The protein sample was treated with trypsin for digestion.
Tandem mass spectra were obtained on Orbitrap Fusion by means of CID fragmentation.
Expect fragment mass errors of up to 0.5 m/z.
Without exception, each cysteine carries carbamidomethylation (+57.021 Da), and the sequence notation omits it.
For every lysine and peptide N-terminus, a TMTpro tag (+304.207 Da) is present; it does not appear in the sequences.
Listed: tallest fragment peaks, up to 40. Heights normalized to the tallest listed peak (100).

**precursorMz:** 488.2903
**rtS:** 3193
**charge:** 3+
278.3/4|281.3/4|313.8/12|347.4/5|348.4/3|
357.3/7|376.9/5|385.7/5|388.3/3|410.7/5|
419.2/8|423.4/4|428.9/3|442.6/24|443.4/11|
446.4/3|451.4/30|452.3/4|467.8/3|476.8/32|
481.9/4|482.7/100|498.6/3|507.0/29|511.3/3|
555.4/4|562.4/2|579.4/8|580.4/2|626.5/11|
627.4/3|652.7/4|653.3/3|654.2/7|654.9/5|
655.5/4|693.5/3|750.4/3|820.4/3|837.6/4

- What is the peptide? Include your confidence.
  HIASGNQK (0.99)

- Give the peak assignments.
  {"482.7": "parent-H2O+++", "451.4": "y1", "507.0": "b7++", "442.6": "b6++", "313.8": "b3++", "626.5": "b3", "579.4": "y2", "357.3": "b4++", "385.7": "b5++", "555.4": "b2", "452.3": "y1 M+1", "837.6": "y5", "511.3": "y7++", "750.4": "y4", "627.4": "b3 M+1", "693.5": "y3", "580.4": "y2 M+1", "562.4": "y2-NH3"}